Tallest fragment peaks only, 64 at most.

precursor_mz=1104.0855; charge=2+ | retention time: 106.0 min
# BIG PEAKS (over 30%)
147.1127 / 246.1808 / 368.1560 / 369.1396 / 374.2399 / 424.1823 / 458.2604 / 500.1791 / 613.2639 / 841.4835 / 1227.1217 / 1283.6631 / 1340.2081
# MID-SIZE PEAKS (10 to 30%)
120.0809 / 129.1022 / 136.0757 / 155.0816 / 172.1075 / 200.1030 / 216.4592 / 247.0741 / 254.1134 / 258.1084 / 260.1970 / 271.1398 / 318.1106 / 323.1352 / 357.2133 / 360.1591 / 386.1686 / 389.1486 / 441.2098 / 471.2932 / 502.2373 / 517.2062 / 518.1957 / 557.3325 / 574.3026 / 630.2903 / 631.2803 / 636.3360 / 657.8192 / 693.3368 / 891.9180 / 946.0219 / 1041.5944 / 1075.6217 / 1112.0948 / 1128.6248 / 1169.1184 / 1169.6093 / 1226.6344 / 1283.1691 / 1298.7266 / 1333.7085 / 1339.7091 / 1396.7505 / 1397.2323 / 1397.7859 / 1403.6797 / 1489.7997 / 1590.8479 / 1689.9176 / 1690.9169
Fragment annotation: 147.1127 = y(1)+ +K | 260.1970 = y(2)+ +L | 374.2399 = y(3)+ +N | 471.2932 = y(4)+ +P | 574.3026 = y(5)+ +C | 129.1022 = y(1)-H2O+ | 357.2133 = y(3)-NH3+ | 120.0809 = immonium F | 136.0757 = immonium Y
Leading candidate: (+42.01)-METLYRVPFLVLECPNLK
Estimated confidence: very likely
Modifications: acetylation on the N-terminus; Calculated monoisotopic mass: 2206.1530 Da; Error: +1.6 ppm; Share of listed intensity explained: 12%; Taxon: Mus musculus
Further peaks fit a co-eluting peptide: QAADMILLDDNFASIVTGVEEGRLIFDNLK (3+), giving 200.1030 = b(2)+ | 271.1398 = b(3)+ | 386.1686 = b(4)+ | 517.2062 = b(5)+ | 630.2903 = b(6)+ | 636.3360 = y(5)+ | 1075.6217 = y(9)+ | 1333.7085 = y(11)+ | 1489.7997 = y(13)+ | 1590.8479 = y(14)+ | 1689.9176 = y(15)+

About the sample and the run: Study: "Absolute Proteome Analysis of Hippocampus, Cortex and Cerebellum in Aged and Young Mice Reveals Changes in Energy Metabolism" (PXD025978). Species sampled: Mus musculus. Sample conditions: strain: C57BL/10J; extract: SDS lysate, MED FASP LysC and trypsin digest. The digest was prepared with trypsin. Fragmentation was carried out by HCD, with Q Exactive HF as the instrument.